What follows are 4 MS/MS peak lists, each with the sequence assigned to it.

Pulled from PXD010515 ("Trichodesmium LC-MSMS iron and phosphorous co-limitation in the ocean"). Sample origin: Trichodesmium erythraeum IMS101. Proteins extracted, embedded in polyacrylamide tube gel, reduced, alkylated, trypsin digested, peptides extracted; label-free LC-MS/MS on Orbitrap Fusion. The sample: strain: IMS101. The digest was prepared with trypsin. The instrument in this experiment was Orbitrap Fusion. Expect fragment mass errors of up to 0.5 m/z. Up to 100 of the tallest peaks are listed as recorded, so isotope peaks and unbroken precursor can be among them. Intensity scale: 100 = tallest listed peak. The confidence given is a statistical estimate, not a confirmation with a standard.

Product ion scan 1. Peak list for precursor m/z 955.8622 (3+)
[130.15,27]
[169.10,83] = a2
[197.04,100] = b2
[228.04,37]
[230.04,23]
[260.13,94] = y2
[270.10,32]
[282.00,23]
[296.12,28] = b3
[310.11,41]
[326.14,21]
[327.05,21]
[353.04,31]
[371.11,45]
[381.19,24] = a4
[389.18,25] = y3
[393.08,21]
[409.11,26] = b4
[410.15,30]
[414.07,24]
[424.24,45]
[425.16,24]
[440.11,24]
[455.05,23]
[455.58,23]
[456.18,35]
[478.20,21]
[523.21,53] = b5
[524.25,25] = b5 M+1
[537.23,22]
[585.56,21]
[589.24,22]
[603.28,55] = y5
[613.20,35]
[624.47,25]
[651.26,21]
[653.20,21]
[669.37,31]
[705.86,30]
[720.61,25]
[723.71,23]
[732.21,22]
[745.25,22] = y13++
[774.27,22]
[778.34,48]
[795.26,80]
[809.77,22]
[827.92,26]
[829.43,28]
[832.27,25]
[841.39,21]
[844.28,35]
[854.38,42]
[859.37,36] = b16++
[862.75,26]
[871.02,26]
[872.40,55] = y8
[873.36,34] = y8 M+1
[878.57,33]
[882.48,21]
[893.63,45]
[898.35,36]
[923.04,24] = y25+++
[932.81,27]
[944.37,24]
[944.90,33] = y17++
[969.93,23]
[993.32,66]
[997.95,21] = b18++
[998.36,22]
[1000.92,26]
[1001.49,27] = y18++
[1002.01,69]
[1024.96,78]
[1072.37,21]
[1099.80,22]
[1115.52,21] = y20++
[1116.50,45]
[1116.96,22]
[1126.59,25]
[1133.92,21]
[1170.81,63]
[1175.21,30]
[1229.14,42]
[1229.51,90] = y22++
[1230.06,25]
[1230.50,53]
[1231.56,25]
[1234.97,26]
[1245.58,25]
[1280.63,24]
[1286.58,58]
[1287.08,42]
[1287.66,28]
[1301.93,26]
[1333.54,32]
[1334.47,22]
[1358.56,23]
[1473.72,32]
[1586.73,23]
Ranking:
1. VPVLNINDLTQAVRPSYLPGDTIEIK: 99%
Modifications: none; Explained intensity: 26%; Measured neutral mass: 2864.565 Da

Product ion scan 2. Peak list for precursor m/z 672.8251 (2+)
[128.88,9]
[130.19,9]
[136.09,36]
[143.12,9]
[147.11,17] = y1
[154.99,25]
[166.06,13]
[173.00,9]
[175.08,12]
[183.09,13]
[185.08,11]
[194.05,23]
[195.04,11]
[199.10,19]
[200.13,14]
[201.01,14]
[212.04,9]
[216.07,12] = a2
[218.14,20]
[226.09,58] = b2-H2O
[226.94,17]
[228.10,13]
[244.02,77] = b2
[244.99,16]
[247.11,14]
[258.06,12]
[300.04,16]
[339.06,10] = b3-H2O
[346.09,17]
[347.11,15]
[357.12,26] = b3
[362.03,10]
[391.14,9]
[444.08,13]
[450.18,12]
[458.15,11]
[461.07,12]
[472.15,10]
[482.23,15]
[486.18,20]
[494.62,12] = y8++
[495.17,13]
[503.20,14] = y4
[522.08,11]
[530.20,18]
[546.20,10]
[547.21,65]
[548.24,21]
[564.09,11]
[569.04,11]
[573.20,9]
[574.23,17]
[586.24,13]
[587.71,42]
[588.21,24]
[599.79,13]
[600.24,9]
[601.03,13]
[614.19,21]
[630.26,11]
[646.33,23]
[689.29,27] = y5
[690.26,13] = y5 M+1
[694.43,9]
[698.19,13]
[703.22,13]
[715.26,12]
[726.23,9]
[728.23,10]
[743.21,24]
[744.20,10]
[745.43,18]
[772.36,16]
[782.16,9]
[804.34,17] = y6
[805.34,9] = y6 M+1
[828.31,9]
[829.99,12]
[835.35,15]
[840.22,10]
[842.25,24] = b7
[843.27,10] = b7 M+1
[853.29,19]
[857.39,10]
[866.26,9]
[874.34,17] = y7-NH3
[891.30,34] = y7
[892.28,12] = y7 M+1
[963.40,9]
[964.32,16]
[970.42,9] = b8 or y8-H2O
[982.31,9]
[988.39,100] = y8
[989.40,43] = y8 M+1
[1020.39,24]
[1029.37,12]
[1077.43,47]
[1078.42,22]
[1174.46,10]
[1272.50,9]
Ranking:
1. ENLPSDWQEVK: 98%
Modifications: none; Explained intensity: 31%; Measured neutral mass: 1343.636 Da

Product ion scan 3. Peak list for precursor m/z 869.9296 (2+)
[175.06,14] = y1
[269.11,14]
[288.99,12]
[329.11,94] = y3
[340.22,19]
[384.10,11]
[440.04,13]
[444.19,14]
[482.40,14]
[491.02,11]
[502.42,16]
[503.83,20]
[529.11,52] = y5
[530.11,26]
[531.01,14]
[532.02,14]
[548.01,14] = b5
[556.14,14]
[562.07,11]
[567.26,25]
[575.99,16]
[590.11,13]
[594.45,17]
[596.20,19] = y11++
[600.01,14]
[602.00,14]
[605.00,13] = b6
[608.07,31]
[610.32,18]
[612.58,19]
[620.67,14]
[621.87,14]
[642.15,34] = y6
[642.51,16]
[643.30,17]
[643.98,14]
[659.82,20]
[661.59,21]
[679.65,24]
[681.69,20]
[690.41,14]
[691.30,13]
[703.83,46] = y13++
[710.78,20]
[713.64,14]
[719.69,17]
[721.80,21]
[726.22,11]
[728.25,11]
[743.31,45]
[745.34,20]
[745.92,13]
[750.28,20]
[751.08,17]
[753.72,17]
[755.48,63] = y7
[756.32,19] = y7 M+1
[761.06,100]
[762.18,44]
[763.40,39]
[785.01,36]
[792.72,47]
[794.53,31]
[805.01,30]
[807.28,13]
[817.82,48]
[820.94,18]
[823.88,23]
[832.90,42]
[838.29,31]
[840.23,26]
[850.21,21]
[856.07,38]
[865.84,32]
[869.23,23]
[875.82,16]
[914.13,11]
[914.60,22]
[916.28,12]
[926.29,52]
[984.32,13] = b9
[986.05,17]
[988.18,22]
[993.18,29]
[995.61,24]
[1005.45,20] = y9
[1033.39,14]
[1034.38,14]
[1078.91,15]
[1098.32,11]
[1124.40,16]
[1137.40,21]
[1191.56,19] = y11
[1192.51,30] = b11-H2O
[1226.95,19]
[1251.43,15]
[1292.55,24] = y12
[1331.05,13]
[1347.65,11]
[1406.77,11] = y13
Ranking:
1. NAM(ox)NTGEHLLIAEPGR: 99%
Modifications: oxidation on M3; Explained intensity: 21%; Measured neutral mass: 1737.845 Da

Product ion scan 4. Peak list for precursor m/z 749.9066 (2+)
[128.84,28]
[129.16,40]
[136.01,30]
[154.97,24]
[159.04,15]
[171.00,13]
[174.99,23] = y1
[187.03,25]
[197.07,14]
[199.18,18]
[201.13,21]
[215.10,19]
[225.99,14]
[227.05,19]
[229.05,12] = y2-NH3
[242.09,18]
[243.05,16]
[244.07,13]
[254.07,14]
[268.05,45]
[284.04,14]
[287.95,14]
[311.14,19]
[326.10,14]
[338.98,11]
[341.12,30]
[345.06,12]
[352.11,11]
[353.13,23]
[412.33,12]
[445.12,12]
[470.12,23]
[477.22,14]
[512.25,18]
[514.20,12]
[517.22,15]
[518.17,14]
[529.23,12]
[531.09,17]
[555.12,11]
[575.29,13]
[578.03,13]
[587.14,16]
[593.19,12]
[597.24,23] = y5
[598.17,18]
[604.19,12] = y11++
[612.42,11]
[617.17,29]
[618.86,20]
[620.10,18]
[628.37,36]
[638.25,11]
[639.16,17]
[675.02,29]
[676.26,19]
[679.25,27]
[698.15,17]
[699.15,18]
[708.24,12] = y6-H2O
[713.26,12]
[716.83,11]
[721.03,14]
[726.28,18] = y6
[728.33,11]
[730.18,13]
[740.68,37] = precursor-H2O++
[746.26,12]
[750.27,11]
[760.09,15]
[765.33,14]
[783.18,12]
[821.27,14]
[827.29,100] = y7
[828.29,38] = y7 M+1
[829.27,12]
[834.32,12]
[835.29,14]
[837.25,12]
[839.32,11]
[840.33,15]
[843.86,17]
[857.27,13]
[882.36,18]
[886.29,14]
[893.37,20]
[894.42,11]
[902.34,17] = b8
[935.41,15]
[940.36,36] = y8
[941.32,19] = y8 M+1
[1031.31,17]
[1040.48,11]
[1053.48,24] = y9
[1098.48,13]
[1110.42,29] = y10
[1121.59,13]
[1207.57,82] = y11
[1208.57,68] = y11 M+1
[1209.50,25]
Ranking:
1. YKPGLITEGFFAR: 99%
Modifications: none; Explained intensity: 28%; Measured neutral mass: 1497.799 Da